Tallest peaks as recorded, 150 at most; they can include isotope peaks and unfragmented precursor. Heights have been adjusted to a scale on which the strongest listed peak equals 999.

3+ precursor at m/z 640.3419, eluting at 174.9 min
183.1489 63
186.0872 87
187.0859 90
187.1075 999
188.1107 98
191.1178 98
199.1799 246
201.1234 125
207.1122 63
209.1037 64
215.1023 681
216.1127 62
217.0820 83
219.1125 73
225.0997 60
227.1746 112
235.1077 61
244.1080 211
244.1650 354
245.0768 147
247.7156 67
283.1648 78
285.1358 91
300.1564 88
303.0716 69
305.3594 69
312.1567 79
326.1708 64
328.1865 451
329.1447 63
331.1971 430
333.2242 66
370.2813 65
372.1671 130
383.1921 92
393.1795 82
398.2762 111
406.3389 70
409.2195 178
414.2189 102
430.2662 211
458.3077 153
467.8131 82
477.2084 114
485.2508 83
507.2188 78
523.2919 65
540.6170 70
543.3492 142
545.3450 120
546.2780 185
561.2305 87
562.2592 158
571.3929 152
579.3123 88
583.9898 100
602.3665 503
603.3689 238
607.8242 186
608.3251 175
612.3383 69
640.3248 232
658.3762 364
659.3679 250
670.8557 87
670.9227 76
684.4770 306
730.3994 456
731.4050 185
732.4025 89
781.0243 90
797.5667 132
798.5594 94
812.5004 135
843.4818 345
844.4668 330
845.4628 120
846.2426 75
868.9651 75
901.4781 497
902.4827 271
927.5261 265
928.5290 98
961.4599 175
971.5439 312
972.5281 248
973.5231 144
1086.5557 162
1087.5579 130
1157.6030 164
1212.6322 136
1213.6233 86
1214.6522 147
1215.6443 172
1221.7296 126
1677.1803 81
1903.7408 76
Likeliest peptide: DVLISSFANAGWDIVSPK
Confidence in the match: 0.90
Modified residues: none
Elemental formula: C88H135N21O27
Precursor error: +10.5 ppm
Intensity explained: 32%
Bonds covered: 10 of 17
Protein's organism: Chlorobaculum tepidum
Observed mass: 1918.004 Da
Stretches of unproven order: D1-V2, I4-F7, N9-A10, G11-W12, P17-K18
Peaks accounted for: 244.1650 y2, 331.1971 y3, 430.2662 y4, 543.3492 y5, 658.3762 y6, 901.4781 y8, 1086.5557 y10, 1157.6030 y11, 215.1023 b2, 328.1865 b3, 414.2189 y7-NH3++, 187.1075 a2, 393.1795 internal SSFA, 188.1107 a2 M+1, 902.4827 y8 M+1, 1087.5579 y10 M+1

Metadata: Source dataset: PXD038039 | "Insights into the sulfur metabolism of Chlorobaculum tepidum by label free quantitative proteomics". Species: Chlorobaculum tepidum TLS. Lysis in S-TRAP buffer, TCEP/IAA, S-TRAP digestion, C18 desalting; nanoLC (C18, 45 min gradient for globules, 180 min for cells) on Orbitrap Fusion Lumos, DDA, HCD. Recorded for this sample: material: whole cell lysate; time: 40 hours post incubation. Digestion was done with trypsin. Spectra were acquired by HCD fragmentation.